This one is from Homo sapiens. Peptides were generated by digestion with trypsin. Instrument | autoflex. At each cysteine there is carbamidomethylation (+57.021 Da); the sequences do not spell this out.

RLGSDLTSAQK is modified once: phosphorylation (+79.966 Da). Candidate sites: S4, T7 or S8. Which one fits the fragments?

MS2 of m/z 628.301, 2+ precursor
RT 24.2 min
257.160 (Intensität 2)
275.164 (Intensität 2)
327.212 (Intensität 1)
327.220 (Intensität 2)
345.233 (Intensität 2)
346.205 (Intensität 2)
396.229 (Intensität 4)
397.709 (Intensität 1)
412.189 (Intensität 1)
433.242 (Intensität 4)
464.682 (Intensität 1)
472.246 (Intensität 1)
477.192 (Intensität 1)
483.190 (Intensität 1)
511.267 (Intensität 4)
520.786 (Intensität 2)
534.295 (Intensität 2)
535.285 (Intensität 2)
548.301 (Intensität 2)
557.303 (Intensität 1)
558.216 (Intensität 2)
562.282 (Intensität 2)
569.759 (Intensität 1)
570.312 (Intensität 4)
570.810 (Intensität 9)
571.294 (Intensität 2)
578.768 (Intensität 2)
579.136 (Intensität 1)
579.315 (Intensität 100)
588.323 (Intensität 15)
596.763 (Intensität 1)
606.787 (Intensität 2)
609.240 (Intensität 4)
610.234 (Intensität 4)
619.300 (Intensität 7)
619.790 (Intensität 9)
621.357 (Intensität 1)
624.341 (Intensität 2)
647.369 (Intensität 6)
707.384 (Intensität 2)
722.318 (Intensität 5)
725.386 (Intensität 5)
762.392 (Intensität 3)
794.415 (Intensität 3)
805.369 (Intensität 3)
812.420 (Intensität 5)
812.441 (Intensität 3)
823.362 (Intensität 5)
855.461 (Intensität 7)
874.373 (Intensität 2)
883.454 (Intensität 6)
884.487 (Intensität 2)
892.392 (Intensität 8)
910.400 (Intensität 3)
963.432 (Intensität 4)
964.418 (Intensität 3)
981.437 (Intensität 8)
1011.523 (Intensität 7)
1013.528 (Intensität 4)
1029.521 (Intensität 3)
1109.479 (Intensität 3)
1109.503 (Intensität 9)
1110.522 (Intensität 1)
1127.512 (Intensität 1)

What is seen for b5 at 609.240, y6 at 647.369 and b6 at 722.318 fits S4 and does not fit T7. ion(s): y6 at 647.369, b6 at 722.318 and b7 at 823.362 | fits: S4 | does not fit: S8. The residue carrying it is S4: RLGS[Phospho]DLTSAQK.

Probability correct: 99%
Ions assigned: 257.160 = y2-H2O; 327.212 = b3; 346.205 = y3; 396.229 = b4-H3PO4; 412.189 = b7++; 433.242 = y4; 477.192 = b4-NH3; 511.267 = b5-H3PO4; 534.295 = y5; 579.315 = parent-H3PO4++; 609.240 = b5; 619.300 = parent-H2O++; 619.790 = parent-NH3++; 624.341 = b6-H3PO4; 647.369 = y6; 722.318 = b6; 725.386 = b7-H3PO4; 762.392 = y7; 805.369 = b7-H2O; 812.420 = b8-H3PO4; 823.362 = b7; 883.454 = b9-H3PO4; 892.392 = b8-H2O; 910.400 = b8; 963.432 = b9-H2O; 964.418 = b9-NH3; 981.437 = b9; 1011.523 = b10-H3PO4; 1109.503 = b10